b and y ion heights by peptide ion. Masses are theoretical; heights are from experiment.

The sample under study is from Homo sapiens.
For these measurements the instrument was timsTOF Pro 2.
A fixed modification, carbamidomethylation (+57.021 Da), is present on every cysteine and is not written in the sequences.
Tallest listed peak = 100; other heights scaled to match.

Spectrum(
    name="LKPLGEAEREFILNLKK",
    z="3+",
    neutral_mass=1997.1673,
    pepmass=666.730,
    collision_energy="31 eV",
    ions=[(242.186,14,"b2"),(275.208,1,"y2"),(339.239,15,"b3"),(388.292,16,"y3"),(615.419,13,"y5"),(680.901,26,"y11++"),(728.503,6,"y6"),(745.422,13,"y12++"),(748.927,21,"b13++"),(773.933,13,"y13++"),(805.949,16,"b14++"),(838.467,14,"b8"),(862.491,10,"b15++"),(879.001,100,"y15++"),(926.538,11,"b16++"),(1004.614,15,"y8")]
)

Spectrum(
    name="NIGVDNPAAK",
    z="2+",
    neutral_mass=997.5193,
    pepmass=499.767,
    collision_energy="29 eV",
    ions=[(228.134,6,"b2"),(285.156,5,"b3"),(289.187,3,"y3"),(384.224,4,"b4"),(386.240,17,"y4"),(499.251,5,"b5"),(500.283,15,"y5"),(613.294,3,"b6"),(615.310,17,"y6"),(710.347,3,"b7"),(714.378,13,"y7"),(771.400,100,"y8"),(781.384,4,"b8"),(884.484,3,"y9")]
)

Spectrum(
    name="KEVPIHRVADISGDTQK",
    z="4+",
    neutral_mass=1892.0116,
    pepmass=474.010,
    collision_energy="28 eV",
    ions=[(258.145,37,"b2"),(275.171,36,"y2"),(357.213,21,"b3"),(376.219,43,"y3"),(454.266,38,"b4"),(491.246,23,"y4"),(548.267,77,"y5"),(573.325,42,"b10++"),(629.867,25,"b11++"),(635.299,100,"y6"),(663.842,40,"y12++"),(704.409,33,"b6"),(748.384,24,"y7"),(759.407,37,"b14++"),(768.910,27,"y14++"),(809.931,40,"b15++"),(860.510,30,"b7")]
)

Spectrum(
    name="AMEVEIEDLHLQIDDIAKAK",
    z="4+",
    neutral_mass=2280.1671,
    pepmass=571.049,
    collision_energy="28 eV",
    ions=[(332.127,46,"b3"),(417.282,73,"y4"),(530.366,69,"y5"),(626.356,62,"y11++"),(640.813,100,"b11++"),(673.323,42,"b6"),(682.898,70,"y12++"),(740.412,83,"y13++"),(760.420,28,"y7"),(761.385,66,"b13++"),(804.933,85,"y14++"),(861.475,59,"y15++"),(925.997,84,"y16++"),(975.531,63,"y17++"),(1114.647,58,"y10")]
)

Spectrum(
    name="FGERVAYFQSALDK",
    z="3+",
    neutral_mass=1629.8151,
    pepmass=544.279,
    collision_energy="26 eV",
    ions=[(330.677,34,"b6++"),(375.224,44,"y3"),(404.714,53,"y7++"),(412.208,56,"b7++"),(446.261,36,"y4"),(485.743,38,"b8++"),(486.245,52,"y8++"),(533.293,61,"y5"),(549.772,44,"b9++"),(589.309,25,"b5"),(649.349,19,"y11++"),(660.346,58,"b6"),(661.352,100,"y6"),(713.870,42,"y12++"),(742.381,52,"y13++"),(742.862,4,"b13++"),(808.420,28,"y7"),(823.410,61,"b7"),(970.478,44,"b8"),(971.483,32,"y8")]
)

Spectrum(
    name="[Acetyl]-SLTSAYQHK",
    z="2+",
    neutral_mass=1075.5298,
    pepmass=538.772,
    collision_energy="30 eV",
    ions=[(243.134,36,"b2"),(284.172,32,"y2"),(344.182,33,"b3"),(412.230,27,"y3"),(431.214,22,"b4"),(502.251,12,"b5"),(575.294,44,"y4"),(646.331,100,"y5"),(733.363,98,"y6"),(834.410,76,"y7"),(947.495,16,"y8")]
)

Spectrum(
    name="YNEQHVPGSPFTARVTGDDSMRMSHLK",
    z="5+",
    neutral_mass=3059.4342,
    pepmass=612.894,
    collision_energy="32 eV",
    ions=[(260.197,45,"y2"),(278.114,46,"b2"),(336.640,57,"b5++"),(397.256,59,"y3"),(407.156,59,"b3"),(463.212,58,"b8++"),(484.288,24,"y4"),(495.255,75,"y8++"),(506.728,4,"b9++"),(535.215,34,"b4"),(552.768,41,"y9++"),(615.328,45,"y5"),(672.274,100,"b5"),(689.316,34,"y12++"),(771.342,57,"b6"),(902.943,37,"y16++"),(925.416,25,"b8"),(976.477,55,"y17++"),(989.502,18,"y8"),(1012.448,38,"b9"),(1025.004,52,"y18++"),(1068.520,57,"y19++"),(1097.031,59,"y20++"),(1104.529,12,"y9"),(1145.557,59,"y21++"),(1263.621,36,"y23++"),(1276.577,20,"y11")]
)